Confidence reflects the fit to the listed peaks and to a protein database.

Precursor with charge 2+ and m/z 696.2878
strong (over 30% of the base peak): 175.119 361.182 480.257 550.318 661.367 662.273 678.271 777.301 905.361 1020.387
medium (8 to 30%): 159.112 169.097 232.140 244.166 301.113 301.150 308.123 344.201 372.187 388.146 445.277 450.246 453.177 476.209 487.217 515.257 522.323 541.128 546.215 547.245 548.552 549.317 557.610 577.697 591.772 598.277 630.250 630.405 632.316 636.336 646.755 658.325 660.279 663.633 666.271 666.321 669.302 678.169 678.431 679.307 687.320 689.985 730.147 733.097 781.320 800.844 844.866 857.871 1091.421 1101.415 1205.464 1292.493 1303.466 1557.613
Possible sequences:
1) VSNADQDDADEGR - 99%
Elemental formula: C52H82N18O27; Intensity explained: 43%; Cleavages seen: 12 of 12; Protein match: AP2 domain transcription factor AP2IV-5 (AP2IV5, A0A125YK17); Protein positions: 1368-1380; Species: Toxoplasma gondii; Measured neutral mass: 1390.561 Da; Order taken from the database: none
Identified fragments:
ion	m/z
y9+	1020.39
y7+	777.30
y1+	175.12
y8+	905.36
y6+	662.27
y3+	361.18
y5+	547.25
b4+	372.19
y4+	476.21
b5+	487.22
y10+	1091.42
y11+	1205.46
internal NAD	301.11
y12++	646.76
y2+	232.14
b3+	301.15
y10++	546.22
y8++	453.18
y12+	1292.49
b2-H2O+	169.10
internal SNAD	388.15
a2+	159.11

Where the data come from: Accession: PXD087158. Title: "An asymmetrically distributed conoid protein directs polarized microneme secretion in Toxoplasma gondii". Biological source: Toxoplasma gondii ME49. Recorded for this sample: extract: streptavidin enrichment of biotinylated proteins, in-gel tryptic digest. The digesting enzyme was trypsin.